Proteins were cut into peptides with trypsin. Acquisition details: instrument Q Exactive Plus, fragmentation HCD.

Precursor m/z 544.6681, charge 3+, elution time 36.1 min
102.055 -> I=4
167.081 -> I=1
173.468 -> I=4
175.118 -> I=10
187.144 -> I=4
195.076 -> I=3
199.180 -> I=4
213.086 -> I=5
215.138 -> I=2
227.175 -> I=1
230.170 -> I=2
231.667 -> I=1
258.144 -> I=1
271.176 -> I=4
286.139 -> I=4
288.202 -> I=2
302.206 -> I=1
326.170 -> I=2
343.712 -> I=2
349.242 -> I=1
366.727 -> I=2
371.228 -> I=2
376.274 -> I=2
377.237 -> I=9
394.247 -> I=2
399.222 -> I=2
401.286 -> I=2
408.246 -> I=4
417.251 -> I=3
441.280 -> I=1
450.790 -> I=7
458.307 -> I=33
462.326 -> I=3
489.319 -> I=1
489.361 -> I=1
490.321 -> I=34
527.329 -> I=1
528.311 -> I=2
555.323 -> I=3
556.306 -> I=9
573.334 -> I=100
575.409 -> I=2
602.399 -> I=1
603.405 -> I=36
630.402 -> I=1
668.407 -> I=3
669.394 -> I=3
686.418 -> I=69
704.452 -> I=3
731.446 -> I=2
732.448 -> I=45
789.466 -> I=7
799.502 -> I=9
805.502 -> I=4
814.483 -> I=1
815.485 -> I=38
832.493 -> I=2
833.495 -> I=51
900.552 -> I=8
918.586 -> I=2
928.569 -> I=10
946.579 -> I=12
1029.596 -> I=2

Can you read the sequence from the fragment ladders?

Precursor m/z 544.6681 at 3+ works out to 1630.982 Da neutral mass.

y series | from C-terminus | start H2O + H+ (19.018):
y1 175.118: +156.100 = R
y2 288.202: +113.084 = L/I
y3 401.286: +113.084 = L/I
y4 458.307: +57.021 = G
y5 573.334: +115.027 = possibly D
y6 686.418: +113.084 = L/I
y7 799.502: +113.084 = L/I
y8 900.552: +101.050 = T
y9 1029.596: +129.044 = E
What is left from the last y ion to MH+: 602.39 = an unresolved gap

Start at 1.007 (a proton) and follow the b series from the N-terminus:
b1 377.237: +376.230 = F with the terminal +229.16
b2 490.321: +113.084 = L/I
b3 603.405: +113.084 = L/I
b4 732.448: +129.043 = E
b5 833.495: +101.047 = T
b6 946.579: +113.084 = L/I

Putting the steps together: [TMT6plex]-FLLETLL[115.027 Da]GLLR. This is not a full sequence. Mass does not tell L from I, so L stands for either.

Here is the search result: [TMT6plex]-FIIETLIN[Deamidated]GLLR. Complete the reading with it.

115.027: N[Deamidated], 115.027 by calculation
Its calculated mass is 1630.986 Da, and the precursor gives 1630.982.

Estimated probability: 99%
Ion assignments:
imm. E	102.055
y(1)	175.118
internal TL-CO	187.144
internal II-CO	199.180
internal TL	215.138
internal II	227.175
whole tag	230.170
y(2)-NH3	271.176
internal IN[Deamidated]G	286.139
y(2)	288.202
y(6)++	343.712
a(1)	349.242
b(1)	377.237
internal LIN[Deamidated]G	399.222
y(3)	401.286
y(4)-NH3	441.280
y(4)	458.307
a(2)	462.326
b(2)	490.321
y(5)-NH3	556.306
y(5)	573.334
a(3)	575.409
b(3)	603.405
y(6)-NH3	669.394
y(6)	686.418
a(4)	704.452
b(4)	732.448
y(7)	799.502
a(5)	805.502
b(5)-H2O	815.485
b(5)	833.495
y(8)	900.552
a(6)	918.586
b(6)-H2O	928.569
b(6)	946.579
y(9)	1029.596